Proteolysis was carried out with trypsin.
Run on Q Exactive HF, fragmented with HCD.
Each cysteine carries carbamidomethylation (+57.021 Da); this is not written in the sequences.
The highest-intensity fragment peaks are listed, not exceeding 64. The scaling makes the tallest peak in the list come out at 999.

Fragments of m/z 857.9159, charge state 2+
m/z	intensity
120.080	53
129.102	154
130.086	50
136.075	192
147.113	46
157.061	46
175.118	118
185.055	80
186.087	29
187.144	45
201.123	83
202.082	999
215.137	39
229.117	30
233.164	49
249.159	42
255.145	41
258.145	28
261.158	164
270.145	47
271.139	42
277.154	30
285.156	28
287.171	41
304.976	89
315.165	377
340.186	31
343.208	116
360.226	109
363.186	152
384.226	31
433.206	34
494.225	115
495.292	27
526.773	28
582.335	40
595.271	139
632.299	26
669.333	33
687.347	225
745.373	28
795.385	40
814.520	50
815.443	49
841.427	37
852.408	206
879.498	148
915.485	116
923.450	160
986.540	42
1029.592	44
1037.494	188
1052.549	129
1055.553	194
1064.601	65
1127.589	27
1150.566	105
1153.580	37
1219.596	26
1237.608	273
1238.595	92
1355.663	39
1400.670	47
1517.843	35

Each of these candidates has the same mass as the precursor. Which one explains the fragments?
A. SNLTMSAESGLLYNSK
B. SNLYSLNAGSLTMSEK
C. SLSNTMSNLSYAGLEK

B (SNLYSLNAGSLTMSEK).

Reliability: very high
What each peak is:
147.11	y_1+
363.19	y_3+
494.23	y_4+
595.27	y_5+
795.39	y_7+
852.41	y_8+
923.45	y_9+
1037.49	y_10+
1150.57	y_11+
1237.61	y_12+
1400.67	y_13+
202.08	b_2+
315.17	b_3+
129.10	y_1-H2O+
130.09	y_1-NH3+
258.15	y_2-H2O+
1219.60	y_12-H2O+
185.06	b_2-NH3+
287.17	a_3+
186.09	internal-NA
187.14	internal-LT-CO
201.12	internal-SL
215.14	internal-LT
249.16	internal-LY-CO
277.15	internal-LY
136.08	immonium Y